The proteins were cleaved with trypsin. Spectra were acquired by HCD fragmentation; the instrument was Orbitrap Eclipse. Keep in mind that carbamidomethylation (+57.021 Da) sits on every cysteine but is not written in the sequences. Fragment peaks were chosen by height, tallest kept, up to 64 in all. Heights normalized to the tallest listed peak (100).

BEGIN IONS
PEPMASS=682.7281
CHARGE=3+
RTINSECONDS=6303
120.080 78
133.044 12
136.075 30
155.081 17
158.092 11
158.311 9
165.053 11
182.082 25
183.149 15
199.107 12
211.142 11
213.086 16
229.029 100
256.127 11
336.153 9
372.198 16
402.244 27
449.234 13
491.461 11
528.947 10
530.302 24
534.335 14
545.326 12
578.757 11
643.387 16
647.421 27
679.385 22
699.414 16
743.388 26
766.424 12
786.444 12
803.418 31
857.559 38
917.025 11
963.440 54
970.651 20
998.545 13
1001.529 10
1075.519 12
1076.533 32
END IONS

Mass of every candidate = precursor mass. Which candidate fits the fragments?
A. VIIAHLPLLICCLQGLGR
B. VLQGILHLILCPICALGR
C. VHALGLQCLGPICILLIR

Option A, VIIAHLPLLICCLQGLGR.

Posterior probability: 99%
Peak annotations: 963.440 y8+, 857.559 b8+, 1076.533 y9+, 803.418 y7+, 647.421 b6+, 402.244 y4+, 530.302 y5+, 970.651 b9+, 643.387 y6+, 534.335 b5+, 133.044 immonium C(cam), 158.092 y1-NH3+